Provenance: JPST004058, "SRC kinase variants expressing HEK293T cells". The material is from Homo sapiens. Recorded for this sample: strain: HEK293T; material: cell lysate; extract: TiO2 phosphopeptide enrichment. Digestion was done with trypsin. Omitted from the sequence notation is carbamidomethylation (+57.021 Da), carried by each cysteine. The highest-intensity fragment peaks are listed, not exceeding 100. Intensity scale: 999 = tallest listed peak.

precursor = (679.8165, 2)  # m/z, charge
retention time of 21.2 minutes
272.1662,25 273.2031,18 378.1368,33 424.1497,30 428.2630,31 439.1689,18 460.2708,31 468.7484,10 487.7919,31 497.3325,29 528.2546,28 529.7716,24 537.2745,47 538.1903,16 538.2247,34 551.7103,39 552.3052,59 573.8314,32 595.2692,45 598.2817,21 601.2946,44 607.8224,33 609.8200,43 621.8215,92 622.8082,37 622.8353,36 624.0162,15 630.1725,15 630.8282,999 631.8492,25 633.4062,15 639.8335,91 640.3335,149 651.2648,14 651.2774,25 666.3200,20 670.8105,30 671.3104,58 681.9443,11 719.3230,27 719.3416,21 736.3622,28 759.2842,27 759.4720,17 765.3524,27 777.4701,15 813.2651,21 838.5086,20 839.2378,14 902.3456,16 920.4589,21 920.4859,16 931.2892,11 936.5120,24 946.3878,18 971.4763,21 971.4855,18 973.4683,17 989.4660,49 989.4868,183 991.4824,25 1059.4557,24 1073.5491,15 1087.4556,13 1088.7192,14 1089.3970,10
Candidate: ALEVAS[Phospho]RLS[Phospho]PR
Estimated confidence: good, 90%
Modified residues: phosphorylation on S6 and phosphorylation on S9
Measured neutral mass: 1357.618 Da
Fragment matches: 439.1689 y3, 946.3878 y7, 651.2774 b6, 920.4589 b8, 1087.4556 b9, 989.4868 b9-H3PO4, 1059.4557 a9, 630.8282 prec-H3PO4(2+), 670.8105 prec-H2O(2+)